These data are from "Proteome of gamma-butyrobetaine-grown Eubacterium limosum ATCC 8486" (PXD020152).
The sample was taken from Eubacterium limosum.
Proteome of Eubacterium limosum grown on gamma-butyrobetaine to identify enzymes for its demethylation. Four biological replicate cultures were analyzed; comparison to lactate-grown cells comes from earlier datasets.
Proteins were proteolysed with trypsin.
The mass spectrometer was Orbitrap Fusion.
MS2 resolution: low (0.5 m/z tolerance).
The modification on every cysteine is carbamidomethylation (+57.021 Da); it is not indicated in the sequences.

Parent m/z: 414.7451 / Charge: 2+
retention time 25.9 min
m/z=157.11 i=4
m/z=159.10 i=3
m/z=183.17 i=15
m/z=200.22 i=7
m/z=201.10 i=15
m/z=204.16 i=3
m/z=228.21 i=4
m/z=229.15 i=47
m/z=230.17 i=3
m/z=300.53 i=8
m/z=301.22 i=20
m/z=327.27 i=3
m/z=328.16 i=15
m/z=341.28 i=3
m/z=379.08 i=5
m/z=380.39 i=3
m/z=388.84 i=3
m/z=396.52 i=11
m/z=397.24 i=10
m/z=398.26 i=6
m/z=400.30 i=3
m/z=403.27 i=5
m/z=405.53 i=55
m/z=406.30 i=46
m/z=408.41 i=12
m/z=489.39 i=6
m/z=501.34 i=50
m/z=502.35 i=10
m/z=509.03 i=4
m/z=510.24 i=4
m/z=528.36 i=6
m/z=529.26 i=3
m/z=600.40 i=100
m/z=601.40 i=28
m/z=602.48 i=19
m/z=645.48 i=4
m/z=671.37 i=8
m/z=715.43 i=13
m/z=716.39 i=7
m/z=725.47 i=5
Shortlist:
- LDVSLPGK (0.99)
Chemical formula: C37H65N9O12; Backbone bonds with an ion: 5 of 7; Organism: Eubacterium limosum; Order not shown by the fragments: S4-L5, G7-K8
Fragment assignments: 204.16 is y_2 +GK, 301.22 is y_3 +P, 501.34 is y_5 +SL, 600.40 is y_6 +V, 715.43 is y_7 +D, 229.15 is b_2 +LD, 328.16 is b_3 +V, 528.36 is b_5 +SL, 510.24 is b_5-18, 201.10 is a_2, 397.24 is b_4-18 or y_4-17, 405.53 is prec-18(2+), 502.35 is y_5 M+1, 601.40 is y_6 M+1, 716.39 is y_7 M+1